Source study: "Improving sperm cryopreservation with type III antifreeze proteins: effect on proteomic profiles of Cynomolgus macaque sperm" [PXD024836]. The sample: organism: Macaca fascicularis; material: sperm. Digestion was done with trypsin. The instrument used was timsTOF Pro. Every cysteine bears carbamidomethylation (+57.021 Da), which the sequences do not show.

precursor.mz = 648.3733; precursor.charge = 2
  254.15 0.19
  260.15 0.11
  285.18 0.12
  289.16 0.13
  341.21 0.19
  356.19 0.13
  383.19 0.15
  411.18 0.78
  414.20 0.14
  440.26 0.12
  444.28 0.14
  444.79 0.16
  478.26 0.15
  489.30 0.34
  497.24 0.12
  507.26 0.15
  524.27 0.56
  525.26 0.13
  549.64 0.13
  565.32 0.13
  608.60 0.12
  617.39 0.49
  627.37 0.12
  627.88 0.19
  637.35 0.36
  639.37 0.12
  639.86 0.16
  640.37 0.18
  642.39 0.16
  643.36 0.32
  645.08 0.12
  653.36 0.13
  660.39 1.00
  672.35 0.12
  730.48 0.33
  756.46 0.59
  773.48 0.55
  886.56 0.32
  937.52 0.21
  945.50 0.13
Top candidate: no confident match
Precursor neutral mass: 1294.732 Da